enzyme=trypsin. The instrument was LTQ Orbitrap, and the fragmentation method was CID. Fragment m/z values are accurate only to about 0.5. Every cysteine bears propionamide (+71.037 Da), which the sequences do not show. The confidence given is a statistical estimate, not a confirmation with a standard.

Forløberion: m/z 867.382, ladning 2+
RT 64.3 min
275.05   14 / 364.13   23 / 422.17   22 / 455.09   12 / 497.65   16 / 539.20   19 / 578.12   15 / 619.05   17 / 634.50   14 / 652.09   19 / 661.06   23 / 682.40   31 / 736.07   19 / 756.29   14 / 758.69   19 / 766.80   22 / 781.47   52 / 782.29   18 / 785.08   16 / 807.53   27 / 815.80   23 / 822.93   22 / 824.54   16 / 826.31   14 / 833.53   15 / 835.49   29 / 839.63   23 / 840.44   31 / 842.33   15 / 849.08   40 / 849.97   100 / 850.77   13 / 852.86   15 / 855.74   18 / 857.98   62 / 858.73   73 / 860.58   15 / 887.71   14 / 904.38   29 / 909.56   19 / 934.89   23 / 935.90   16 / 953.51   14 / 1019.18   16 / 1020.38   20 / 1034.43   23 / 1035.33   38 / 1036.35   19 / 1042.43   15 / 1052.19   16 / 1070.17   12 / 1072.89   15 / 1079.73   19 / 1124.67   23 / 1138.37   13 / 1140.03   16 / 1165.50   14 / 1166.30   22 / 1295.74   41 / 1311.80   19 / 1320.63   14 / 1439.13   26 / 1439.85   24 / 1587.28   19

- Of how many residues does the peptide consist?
  Peptide length = 14 residues.

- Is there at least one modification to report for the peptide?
  Yes, it is modified: oxidation on M2.

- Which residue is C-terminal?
  The residue is lysine (K).

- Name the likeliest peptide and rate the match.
  FM(ox)EDANTQVMEFQK [high, 99%]

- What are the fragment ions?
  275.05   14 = y2 / 364.13   23 = ? / 422.17   22 = y3 / 455.09   12 = ? / 497.65   16 = ? / 539.20   19 = b4 / 578.12   15 = ? / 619.05   17 = ? / 634.50   14 = ? / 652.09   19 = ? / 661.06   23 = ? / 682.40   31 = y5 / 736.07   19 = ? / 756.29   14 = ? / 758.69   19 = ? / 766.80   22 = ? / 781.47   52 = y6 / 782.29   18 = y6 13C / 785.08   16 = ? / 807.53   27 = ? / 815.80   23 = ? / 822.93   22 = ? / 824.54   16 = ? / 826.31   14 = ? / 833.53   15 = ? / 835.49   29 = ? / 839.63   23 = ? / 840.44   31 = ? / 842.33   15 = ? / 849.08   40 = ? / 849.97   100 = ? / 850.77   13 = ? / 852.86   15 = ? / 855.74   18 = ? / 857.98   62 = ? / 858.73   73 = prec-H2O^2+ / 860.58   15 = ? / 887.71   14 = ? / 904.38   29 = ? / 909.56   19 = y7 / 934.89   23 = ? / 935.90   16 = ? / 953.51   14 = b8 / 1019.18   16 = ? / 1020.38   20 = ? / 1034.43   23 = b9-H2O / 1035.33   38 = ? / 1036.35   19 = ? / 1042.43   15 = ? / 1052.19   16 = ? / 1070.17   12 = ? / 1072.89   15 = ? / 1079.73   19 = ? / 1124.67   23 = y9 / 1138.37   13 = ? / 1140.03   16 = ? / 1165.50   14 = b10-H2O / 1166.30   22 = ? / 1295.74   41 = ? / 1311.80   19 = ? / 1320.63   14 = ? / 1439.13   26 = ? / 1439.85   24 = y12 / 1587.28   19 = ?

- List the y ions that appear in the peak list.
  y2, y3, y5, y6, y7, y9 and y12.

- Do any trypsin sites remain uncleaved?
  No.